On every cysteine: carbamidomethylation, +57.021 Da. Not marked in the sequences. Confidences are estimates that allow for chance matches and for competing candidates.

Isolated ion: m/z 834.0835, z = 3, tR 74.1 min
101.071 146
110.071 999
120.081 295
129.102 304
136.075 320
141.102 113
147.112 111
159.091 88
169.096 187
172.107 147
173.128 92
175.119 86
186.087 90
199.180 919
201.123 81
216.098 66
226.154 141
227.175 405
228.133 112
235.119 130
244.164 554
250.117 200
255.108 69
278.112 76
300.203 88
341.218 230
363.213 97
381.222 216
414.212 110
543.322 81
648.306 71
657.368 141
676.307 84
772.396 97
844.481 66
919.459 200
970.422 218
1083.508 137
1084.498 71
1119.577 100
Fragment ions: 147.112 (y1); 244.164 (y2); 381.222 (y3); 657.368 (y5); 772.396 (y6); 919.459 (y7); 1119.577 (y9); 227.175 (b2); 341.218 (b3); 970.422 (b8); 1083.508 (b9); 129.102 (y1-H2O); 226.154 (y2-H2O); 363.213 (y3-H2O); 199.180 (a2); 173.128 (internal-SL-CO); 186.087 (internal-GQ); 201.123 (internal-SL); 216.098 (internal-SQ); 228.133 (internal-LN); 235.119 (internal-HP); 250.117 (internal-NY-CO); 278.112 (internal-NY); 414.212 (internal-YLH); 101.071 (Imm-Q); 110.071 (Imm-H); 120.081 (Imm-F); 136.075 (Imm-Y)
Proposed peptide: ILNYSQNDLIGQSLFDYLHPK + a sodium ion in place of a proton (+21.982 Da) (site open) 90%
Source protein: Basic helix-loop-helix ARNT-like protein 1 (BMAL1, O00327)
Residues: 179-199
Protein's organism: Homo sapiens

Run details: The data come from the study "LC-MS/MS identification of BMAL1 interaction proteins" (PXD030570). The sample originates from Homo sapiens. Enzyme: trypsin. How were the spectra acquired? On Q Exactive, using HCD.